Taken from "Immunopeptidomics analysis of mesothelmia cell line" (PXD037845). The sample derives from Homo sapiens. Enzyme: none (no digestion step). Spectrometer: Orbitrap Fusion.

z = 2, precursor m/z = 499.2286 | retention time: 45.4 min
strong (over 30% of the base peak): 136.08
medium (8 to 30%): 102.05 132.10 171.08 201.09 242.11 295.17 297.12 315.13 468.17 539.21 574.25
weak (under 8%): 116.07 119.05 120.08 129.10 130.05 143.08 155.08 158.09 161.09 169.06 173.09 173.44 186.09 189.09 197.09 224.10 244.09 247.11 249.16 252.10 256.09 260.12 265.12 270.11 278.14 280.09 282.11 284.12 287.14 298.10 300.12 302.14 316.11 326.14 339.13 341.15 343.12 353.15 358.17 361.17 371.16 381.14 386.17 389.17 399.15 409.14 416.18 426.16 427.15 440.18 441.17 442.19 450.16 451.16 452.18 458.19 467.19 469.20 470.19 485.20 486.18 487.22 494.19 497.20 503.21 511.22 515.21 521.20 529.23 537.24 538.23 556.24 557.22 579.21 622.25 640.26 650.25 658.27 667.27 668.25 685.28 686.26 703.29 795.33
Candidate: STAENAEYL [confident]
Modifications: none | Elemental formula: C42H64N10O18 | Calculated monoisotopic mass: 996.4400 Da | Backbone bonds with an ion: 7 of 8 | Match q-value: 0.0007 | From protein: Epidermal growth factor receptor (EGFR, P00533) | Observed mass: 996.443 Da | Stretches of unproven order: S1-T2
Fragment assignments:
ion	m/z
imm E	102.05
y1	132.10
imm Y	136.08
internal-TA-18	155.08
internal-NA-28	158.09
a2	161.09
b2-18	171.08
internal-TA	173.09
internal-NA	186.09
b2	189.09
internal-AE	201.09
b3-18	242.11
internal-EN	244.09
b3	260.12
internal-TAE-18	284.12
y2	295.17
internal-AEN-18	297.12
internal-TAE	302.14
internal-AEN	315.13
a4	361.17
b4-18	371.16
internal-AENA	386.17
b4	389.17
internal-TAEN	416.18
b5-18	485.20
b5-17	486.18
b5	503.21
b6-18	556.24
b6-17	557.22
b6	574.25
b7-18	685.28
b7-17	686.26
b7	703.29